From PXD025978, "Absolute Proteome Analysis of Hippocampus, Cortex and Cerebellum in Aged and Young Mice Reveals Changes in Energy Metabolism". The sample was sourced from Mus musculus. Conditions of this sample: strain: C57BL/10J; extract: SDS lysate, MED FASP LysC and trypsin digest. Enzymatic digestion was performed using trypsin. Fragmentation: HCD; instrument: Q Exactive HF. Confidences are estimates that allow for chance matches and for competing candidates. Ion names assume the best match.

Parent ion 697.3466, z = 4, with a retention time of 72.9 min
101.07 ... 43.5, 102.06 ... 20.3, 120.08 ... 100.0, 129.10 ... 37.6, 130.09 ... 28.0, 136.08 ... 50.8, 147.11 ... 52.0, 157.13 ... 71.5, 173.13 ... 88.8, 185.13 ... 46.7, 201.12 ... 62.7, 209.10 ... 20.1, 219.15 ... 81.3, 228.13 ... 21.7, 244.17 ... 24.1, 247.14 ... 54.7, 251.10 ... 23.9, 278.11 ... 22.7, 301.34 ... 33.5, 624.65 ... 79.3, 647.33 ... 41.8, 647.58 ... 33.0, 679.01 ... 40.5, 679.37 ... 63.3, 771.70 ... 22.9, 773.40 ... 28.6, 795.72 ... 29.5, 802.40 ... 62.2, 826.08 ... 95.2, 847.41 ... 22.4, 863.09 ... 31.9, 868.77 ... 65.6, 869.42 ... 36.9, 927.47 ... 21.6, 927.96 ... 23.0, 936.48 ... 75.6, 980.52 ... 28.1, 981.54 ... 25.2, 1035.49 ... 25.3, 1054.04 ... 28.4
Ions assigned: [(679.37, "y(11)^2"), (936.48, "y(16)^2"), (624.65, "y(16)^3"), (679.01, "y(17)^3 +Y"), (771.70, "y(19)^3 +YD"), (847.41, "y(21)^3 +IN"), (247.14, "b(2) +FV"), (927.47, "y(16)-H2O^2"), (927.96, "y(16)-NH3^2"), (219.15, "a(2)"), (102.06, "immonium E"), (120.08, "immonium F"), (136.08, "immonium Y")]
Top candidate: FVINYDYPNSSEDYIHRIGRTAR (confidence 60%) / something unlisted (confidence 40%)